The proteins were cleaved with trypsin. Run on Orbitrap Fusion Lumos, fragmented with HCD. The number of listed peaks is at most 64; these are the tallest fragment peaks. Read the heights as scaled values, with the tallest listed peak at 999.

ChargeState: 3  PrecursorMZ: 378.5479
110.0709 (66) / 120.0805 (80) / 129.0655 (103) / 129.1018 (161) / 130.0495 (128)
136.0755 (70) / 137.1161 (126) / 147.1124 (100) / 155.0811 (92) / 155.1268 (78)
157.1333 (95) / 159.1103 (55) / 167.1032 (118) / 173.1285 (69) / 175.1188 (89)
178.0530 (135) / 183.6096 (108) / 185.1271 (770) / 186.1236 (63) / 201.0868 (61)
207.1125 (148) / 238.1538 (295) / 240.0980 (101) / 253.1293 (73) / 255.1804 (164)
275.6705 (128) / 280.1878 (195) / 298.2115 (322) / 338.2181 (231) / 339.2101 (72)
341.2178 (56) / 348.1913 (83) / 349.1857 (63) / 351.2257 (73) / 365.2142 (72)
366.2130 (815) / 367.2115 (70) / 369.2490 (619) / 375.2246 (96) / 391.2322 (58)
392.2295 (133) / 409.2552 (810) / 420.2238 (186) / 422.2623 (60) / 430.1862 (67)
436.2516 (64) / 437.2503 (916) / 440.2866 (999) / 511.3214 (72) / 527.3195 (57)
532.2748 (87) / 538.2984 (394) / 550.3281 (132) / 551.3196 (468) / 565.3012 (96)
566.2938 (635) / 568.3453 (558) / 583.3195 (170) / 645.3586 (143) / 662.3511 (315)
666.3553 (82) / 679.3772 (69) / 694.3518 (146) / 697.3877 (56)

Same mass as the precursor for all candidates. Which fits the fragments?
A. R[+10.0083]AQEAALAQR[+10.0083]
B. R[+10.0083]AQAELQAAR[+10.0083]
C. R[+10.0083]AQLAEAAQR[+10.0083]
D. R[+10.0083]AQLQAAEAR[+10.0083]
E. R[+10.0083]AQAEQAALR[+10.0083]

The answer is E.

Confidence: almost certain
Interpreted peaks:
- y1, 185.1271
- y2, 298.2115
- y3, 369.2490
- y4, 440.2866
- y5, 568.3453
- y6, 697.3877
- b2, 238.1538
- b3, 366.2130
- b3^2+, 183.6096
- b4, 437.2503
- b5, 566.2938
- b6, 694.3518
- y5-NH3, 551.3196
- y6-H2O, 679.3772
- b3-NH3, 349.1857
- b4-NH3, 420.2238
- a3, 338.2181
- a4, 409.2552
- a5, 538.2984
- a6, 666.3553
- AE internal, 201.0868